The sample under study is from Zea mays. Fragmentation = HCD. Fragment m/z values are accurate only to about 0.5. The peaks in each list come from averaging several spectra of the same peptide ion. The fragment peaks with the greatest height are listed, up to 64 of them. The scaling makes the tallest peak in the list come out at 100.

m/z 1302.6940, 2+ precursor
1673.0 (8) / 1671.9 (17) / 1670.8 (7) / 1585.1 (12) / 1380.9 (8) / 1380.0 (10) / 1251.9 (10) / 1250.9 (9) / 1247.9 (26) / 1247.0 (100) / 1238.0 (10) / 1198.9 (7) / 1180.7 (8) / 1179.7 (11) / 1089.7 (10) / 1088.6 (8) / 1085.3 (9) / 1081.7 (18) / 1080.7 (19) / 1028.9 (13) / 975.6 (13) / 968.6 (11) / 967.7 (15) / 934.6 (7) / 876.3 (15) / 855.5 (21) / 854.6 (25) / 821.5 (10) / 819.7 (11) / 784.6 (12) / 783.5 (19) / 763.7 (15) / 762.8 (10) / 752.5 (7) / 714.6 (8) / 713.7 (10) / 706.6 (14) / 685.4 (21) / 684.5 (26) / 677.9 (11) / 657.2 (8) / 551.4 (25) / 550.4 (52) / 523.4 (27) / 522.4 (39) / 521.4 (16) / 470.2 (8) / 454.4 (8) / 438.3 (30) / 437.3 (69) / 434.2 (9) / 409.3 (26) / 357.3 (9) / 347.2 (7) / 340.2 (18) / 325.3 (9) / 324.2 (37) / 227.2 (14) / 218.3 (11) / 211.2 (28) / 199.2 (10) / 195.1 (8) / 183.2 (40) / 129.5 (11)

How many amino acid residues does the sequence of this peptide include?
A total of 25 residues.

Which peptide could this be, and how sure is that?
{"LPPELPSSLSGFEAVLLAVYSSEAK": "99%"}

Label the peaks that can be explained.
- 183.2: a2
- 211.2: b2
- 218.3: y2
- 347.2: y3
- 409.3: a4
- 434.2: y4
- 437.3: b4
- 521.4: y5
- 522.4: a5
- 550.4: b5
- 551.4: b5 iso1
- 684.5: y6
- 706.6: a7
- 783.5: y7
- 784.6: y7 iso1
- 821.5: b8
- 854.6: y8
- 934.6: b9
- 967.7: y9
- 968.6: y9 iso1
- 1080.7: y10
- 1179.7: y11
- 1180.7: y11 iso1
- 1250.9: y12
- 1380.0: y13
- 1380.9: y13 iso1
- 1670.8: y16

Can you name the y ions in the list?
y2, y3, y4, y5, y6, y7, y8, y9, y10, y11, y12, y13 and y16.

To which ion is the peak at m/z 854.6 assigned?
The peak at m/z 854.6 is assigned to y8, which represents the last 8 residues (AVYSSEAK), charge 1+.

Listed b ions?
b2, b4, b5, b8 and b9.